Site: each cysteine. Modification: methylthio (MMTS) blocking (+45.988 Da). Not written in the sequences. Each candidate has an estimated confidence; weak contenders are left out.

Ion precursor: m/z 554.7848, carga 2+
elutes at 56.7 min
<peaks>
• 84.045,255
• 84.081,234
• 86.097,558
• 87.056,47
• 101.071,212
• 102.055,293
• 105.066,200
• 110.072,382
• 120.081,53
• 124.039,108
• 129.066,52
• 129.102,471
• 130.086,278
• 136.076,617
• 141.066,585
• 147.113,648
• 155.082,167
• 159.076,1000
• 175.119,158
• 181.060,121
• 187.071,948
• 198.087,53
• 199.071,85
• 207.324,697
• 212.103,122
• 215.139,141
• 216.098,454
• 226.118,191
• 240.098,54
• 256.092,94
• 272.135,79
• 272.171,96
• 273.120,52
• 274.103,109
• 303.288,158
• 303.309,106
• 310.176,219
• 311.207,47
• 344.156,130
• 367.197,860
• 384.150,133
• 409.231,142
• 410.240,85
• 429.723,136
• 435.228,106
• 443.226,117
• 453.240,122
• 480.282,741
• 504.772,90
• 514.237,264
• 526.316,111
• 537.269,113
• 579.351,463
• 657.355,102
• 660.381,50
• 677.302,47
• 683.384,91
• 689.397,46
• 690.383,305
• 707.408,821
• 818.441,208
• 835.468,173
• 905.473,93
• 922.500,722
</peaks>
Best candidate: GESQQVLGYK (very strong, 99%)
Chemical formula: C48H77N13O17; Theoretical neutral mass: 1107.5560 Da; Intensity explained: 69%; Cleavages seen: 8 of 9; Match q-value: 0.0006; From protein: Utrophin (Utrn, E9Q6R7); Taxon: Mus musculus; Observed mass: 1107.555 Da; Order not shown by the fragments: G1-E2
Fragment ions:
* 147.113 = y1
* 310.176 = y2
* 367.197 = y3
* 480.282 = y4
* 579.351 = y5
* 707.408 = y6
* 835.468 = y7
* 922.500 = y8
* 187.071 = b2
* 274.103 = b3
* 129.102 = y1-H2O
* 130.086 = y1-NH3
* 690.383 = y6-NH3
* 818.441 = y7-NH3
* 905.473 = y8-NH3
* 453.240 = y8-NH3^2+
* 256.092 = b3-H2O
* 384.150 = b4-H2O
* 159.076 = a2
* 198.087 = internal-SQ-H2O
* 216.098 = internal-SQ
* 344.156 = internal-SQQ
* 443.226 = internal-SQQV
* 84.045 = imm. E-H2O
* 84.081 = imm. K-NH3
* 86.097 = imm. L/I
* 101.071 = imm. Q
* 102.055 = imm. E
* 136.076 = imm. Y

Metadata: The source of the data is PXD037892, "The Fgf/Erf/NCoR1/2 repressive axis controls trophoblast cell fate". Taxon: Mus musculus. Experimental condition: strain: TSGFP trophoblast stem cell line; material: trophoblast stem cells; genotype: Tbl1x-3xFlag overexpression; treatment: PD0325901; dose: 3 µM; extract: anti-FLAG co-immunoprecipitation of nuclear extract, on-bead digest; method: Q Exactive HF. Protein cleavage by trypsin. For these spectra the fragmentation method was HCD.